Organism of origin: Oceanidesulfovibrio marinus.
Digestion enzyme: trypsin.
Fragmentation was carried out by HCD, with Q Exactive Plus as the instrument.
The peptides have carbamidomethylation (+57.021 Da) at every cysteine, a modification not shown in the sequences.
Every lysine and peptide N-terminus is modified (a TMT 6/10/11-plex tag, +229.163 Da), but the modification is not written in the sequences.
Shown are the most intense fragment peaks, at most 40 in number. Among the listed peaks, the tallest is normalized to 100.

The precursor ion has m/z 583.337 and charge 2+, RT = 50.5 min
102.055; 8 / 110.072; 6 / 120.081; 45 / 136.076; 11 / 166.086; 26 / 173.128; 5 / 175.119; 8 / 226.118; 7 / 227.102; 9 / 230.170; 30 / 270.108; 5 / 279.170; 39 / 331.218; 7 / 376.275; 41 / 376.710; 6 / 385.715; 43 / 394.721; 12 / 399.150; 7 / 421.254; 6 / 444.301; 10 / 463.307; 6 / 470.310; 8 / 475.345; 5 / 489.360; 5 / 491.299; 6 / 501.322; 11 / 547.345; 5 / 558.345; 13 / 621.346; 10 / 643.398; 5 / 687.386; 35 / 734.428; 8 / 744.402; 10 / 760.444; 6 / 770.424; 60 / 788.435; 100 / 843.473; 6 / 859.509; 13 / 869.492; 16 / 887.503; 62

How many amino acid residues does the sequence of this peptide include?
Residue count: 9.

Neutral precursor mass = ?
1164.659 Da, obtained as 2 × (m/z − 1.00728).

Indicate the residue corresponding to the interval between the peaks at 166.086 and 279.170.
The separation is 113.084, consistent with leucine or isoleucine (L/I) at residue mass 113.084.

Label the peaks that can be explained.
788.435 (b6) | 887.503 (b7) | 770.424 (b6-H2O) | 120.081 (immonium F) | 279.170 (y2) | 687.386 (b5) | 230.170 (cleaved tag) | 166.086 (y1) | 869.492 (b7-H2O) | 859.509 (a7) | 558.345 (b4) | 501.322 (b3) | 444.301 (b2) | 102.055 (immonium E) | 331.218 (b1) | 760.444 (a6)

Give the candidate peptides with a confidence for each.
TLGGETVIF, 99%

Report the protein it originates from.
Transcription elongation factor GreA (greA, A0A6P1ZF52), residues 78 to 86.